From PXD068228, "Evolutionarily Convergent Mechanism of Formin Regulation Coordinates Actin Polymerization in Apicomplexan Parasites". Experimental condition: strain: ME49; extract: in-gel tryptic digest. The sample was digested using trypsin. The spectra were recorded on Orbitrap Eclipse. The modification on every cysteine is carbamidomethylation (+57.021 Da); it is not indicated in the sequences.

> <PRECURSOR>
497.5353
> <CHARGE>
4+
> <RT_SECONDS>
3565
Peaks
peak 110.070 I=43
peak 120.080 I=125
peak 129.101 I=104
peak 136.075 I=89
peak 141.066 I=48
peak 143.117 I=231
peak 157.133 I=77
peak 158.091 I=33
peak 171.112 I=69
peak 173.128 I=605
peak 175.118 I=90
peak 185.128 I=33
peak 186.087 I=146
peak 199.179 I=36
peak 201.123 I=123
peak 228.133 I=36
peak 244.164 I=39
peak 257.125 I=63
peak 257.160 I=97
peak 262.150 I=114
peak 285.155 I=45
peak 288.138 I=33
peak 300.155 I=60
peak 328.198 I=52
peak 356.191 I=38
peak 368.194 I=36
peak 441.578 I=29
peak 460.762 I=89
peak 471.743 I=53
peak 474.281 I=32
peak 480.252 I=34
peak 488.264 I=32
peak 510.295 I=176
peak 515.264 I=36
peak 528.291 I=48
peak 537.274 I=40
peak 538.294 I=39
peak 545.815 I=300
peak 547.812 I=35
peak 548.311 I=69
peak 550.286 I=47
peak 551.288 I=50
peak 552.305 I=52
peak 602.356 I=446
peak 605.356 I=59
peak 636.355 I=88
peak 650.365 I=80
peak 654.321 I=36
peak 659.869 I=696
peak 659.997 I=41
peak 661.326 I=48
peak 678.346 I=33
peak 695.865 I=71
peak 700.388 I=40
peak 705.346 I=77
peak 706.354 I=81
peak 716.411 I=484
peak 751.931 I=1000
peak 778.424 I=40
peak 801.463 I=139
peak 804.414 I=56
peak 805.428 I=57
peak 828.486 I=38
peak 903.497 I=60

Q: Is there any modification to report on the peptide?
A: No, nothing to report.

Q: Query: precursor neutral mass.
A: The m/z less the proton mass (1.00728), all multiplied by 4, is 1986.112 Da.

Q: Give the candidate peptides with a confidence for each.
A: {"SLGGAVAIDLAVQRPHQVR": "99%"}

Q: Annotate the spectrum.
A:
mz,ion
110.070,imm H
143.117,int LG-CO
157.133,int AI-CO
158.091,y1-NH3
171.112,int LG
173.128,a2
175.118,y1
185.128,int AI
186.087,int GGA
201.123,b2
228.133,int VQ
257.160,y2-NH3
285.155,int GGAV
300.155,int AID
368.194,b5-H2O
460.762,y7++
510.295,y8++
538.294,b7-H2O
545.815,y9++
602.356,y10++
636.355,y5
659.869,y11++
716.411,y12++
751.931,y13++
801.463,y14++
903.497,y7-NH3